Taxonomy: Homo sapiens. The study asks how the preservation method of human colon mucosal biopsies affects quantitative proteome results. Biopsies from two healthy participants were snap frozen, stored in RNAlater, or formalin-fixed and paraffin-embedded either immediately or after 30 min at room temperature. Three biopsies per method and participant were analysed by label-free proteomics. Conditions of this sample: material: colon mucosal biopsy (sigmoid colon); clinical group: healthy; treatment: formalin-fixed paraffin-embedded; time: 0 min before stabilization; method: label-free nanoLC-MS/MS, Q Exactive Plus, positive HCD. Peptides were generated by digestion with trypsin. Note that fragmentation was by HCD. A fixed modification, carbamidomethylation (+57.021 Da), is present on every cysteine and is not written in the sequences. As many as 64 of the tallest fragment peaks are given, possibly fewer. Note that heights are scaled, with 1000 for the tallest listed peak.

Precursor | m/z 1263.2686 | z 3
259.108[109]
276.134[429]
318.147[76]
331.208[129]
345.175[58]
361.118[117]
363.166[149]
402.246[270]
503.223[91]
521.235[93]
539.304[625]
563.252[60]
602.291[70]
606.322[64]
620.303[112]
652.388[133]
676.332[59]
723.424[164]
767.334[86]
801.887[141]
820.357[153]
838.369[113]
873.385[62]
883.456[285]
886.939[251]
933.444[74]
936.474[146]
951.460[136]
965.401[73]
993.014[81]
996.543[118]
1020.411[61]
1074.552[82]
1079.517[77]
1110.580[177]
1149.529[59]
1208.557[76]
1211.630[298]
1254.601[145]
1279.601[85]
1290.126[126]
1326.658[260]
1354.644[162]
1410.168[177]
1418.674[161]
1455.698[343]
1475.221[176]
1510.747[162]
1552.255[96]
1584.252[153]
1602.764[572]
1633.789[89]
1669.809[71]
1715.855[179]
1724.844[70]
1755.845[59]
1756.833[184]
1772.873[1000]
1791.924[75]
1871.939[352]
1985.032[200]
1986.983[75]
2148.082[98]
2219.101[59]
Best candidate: FQSSAVMALQ[+0.9840]EACESYLVGLFEDTNLCVIHAKR
Estimated probability: 25%
Next best: FQSSAVMALQEACESYLVGLFEDTNLCVIHAKR selected as M+1 (prob. 25%); FQSSAVMALQEACESYLVGLFEDTN[+0.9840]LCVIHAKR (prob. 10%)
Observed mass: 3786.784 Da
Matched peaks (top candidate): 259.11 b2-NH3, 276.13 b2, 363.17 b3, 503.22 b5-H2O, 521.24 b5, 602.29 b6-H2O, 620.30 b6, 1418.67 y24-NH3^2+, 1475.22 y25-NH3^2+, 1669.81 y29^2+, 1756.83 y31^2+